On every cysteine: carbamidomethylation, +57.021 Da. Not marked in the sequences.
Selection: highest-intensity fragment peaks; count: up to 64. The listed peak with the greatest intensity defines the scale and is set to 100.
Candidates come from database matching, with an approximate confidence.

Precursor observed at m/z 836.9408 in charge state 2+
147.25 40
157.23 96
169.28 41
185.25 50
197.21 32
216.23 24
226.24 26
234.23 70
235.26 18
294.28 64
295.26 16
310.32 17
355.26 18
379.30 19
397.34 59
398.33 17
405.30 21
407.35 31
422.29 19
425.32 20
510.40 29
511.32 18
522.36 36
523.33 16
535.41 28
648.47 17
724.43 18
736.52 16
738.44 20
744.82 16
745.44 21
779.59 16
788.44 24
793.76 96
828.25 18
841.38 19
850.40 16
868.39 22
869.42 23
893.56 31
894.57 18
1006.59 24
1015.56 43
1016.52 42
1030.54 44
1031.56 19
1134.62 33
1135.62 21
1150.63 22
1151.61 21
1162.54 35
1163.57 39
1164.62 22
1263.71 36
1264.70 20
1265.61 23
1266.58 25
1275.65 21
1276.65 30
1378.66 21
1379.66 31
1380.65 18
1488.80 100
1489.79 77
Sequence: SPPQEQINMLLQFK
ID confidence: high
Modified residues: none
Calculated mass: 1671.8654 Da
Mass error: +1.0 ppm
Explained intensity: 46%
Source protein: Ryanodine receptor 1 (RYR1, P21817)
Order not fixed by the main ion series: P3-Q4
Annotation: 1488.80 y12, 793.76 y13^2+, 157.23 a2, 1489.79 y12 iso1, 294.28 y2, 185.25 b2, 147.25 y1, 1263.71 y10, 522.36 b5-NH3, 1134.62 y9, 893.56 y7, 1379.66 b12, 535.41 y4, 1006.59 y8, 405.30 y3-NH3, 1135.62 y9 iso1, 1264.70 y10 iso1, 422.29 y3, 1380.65 b12 iso1, 828.25 precursor-H2O^2+, 648.47 y5, 779.59 y6, 523.33 b5-NH3 iso1

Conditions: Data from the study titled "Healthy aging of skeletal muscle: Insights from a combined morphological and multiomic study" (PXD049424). Sampled organism(s): Homo sapiens. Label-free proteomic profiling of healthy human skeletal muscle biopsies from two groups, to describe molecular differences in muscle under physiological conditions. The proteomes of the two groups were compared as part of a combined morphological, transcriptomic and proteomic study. The sample: material: skeletal muscle biopsy; clinical group: healthy (no neuromuscular disorder); extract: whole tissue protein lysate, tryptic digest. The proteins underwent trypsin digestion. The peptide ions were fragmented by HCD; the mass spectrometer was Orbitrap Fusion Lumos. MS2 resolution: low (0.5 m/z tolerance).